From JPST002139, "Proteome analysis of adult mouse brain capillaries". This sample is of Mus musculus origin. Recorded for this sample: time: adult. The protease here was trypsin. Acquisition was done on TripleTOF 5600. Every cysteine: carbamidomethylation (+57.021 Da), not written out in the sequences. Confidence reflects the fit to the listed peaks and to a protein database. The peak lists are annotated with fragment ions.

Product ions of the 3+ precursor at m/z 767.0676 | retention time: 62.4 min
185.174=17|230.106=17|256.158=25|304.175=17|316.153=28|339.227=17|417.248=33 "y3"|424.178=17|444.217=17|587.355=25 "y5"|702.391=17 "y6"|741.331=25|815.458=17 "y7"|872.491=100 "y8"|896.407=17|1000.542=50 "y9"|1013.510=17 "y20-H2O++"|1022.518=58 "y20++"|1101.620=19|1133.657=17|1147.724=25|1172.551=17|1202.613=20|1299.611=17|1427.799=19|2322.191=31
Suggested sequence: GVVPLAGTDGETTTQGLDGLLER
Reliability: 0.90
Chemical formula: C97H163N27O37; Precursor mass error: +4.6 ppm; Intensity explained: 47%; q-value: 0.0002; Protein match: Fructose-bisphosphate aldolase C (Aldoc, P05063); Protein's organism: Mus musculus; Precursor neutral mass: 2298.181 Da; Order not fixed by the main ion series: G1-V3, P4-T14, G19-L20, L21-R23